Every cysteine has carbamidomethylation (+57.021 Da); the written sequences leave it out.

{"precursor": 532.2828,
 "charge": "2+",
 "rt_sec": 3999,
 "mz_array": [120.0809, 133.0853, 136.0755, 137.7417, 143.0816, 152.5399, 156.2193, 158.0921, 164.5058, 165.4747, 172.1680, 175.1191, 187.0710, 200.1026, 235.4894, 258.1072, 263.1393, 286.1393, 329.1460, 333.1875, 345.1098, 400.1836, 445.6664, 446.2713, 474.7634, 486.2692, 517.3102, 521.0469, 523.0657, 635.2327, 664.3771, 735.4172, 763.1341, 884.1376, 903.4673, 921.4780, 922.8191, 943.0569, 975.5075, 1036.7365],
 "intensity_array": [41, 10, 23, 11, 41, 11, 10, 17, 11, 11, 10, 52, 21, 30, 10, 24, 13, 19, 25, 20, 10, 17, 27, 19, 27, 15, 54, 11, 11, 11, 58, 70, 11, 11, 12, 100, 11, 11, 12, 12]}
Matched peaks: y1 +R 175.1191, y3 +TG 333.1875, y4 +L 446.2713, y5 +A 517.3102, y6 +F 664.3771, y7 +A 735.4172, y9 +GE 921.4780, b1 +(carb)-V 143.0816, b2 +G 200.1026, b3 +E 329.1460, b4 +A 400.1836, y1-NH3 158.0921, y9-H2O 903.4673, int. GE 187.0710, int. GEA 258.1072, imm(F) 120.0809
Interpretation: (carb)-VGEAFALTGR
Estimated confidence: very strong, 99%
Not ruled out: none
Mods: carbamylation on the N-terminus
Elemental formula: C46H74N14O15
Precursor mass error: +4.9 ppm
Explained intensity: 65%
Bonds covered: 8 of 9
Observed mass: 1062.551 Da

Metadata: The sample originates from Homo sapiens. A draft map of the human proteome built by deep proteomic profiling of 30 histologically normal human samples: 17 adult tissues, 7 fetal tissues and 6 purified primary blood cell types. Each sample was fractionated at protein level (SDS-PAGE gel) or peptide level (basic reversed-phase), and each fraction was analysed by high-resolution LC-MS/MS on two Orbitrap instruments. Sample details: clinical group: histologically normal; time: adult; material: heart; extract: basic reversed-phase peptide fractionation; method: basic reversed-phase fractionation, LTQ Orbitrap Elite; fraction: 24. The digestion used trypsin. Peptide fragmentation: HCD.